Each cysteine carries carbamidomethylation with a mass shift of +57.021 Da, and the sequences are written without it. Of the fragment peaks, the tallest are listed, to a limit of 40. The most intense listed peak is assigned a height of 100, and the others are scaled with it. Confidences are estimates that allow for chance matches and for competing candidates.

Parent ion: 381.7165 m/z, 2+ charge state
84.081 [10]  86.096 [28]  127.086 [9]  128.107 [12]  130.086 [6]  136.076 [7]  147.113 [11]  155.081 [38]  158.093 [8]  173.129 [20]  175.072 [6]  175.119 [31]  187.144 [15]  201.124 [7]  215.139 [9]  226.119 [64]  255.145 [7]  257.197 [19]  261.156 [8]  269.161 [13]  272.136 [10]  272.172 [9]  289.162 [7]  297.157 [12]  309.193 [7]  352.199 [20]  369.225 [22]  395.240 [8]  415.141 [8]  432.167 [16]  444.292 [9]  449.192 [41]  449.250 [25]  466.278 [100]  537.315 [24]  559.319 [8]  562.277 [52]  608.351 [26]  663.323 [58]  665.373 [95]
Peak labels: 175.119 y1, 272.172 y2, 369.225 y3, 466.278 y4, 537.315 y5, 269.161 y5++, 608.351 y6, 665.373 y7, 155.081 b2, 226.119 b3, 297.157 b4, 158.093 y1-NH3, 255.145 y2-NH3, 352.199 y3-NH3, 449.250 y4-NH3, 127.086 a2
Likeliest peptide: PGAAPPPR
Estimated confidence: 0.99
Modifications: none | Molecular formula: C34H55N11O9 | Precursor error: +0.0 ppm | Backbone bonds with an ion: 7 of 7 | Observed mass: 761.418 Da | Peptide ends: one end was not made by the enzyme | Order not fixed by the main ion series: none

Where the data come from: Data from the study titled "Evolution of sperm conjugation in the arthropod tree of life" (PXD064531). The sample: organism: Cuerna striata; material: spermatostyles (pooled from several males); extract: SDS-PAGE gel slice, in-gel tryptic digest; fraction: gel slice 2. The protease used was trypsin. Spectra from Orbitrap Fusion Lumos.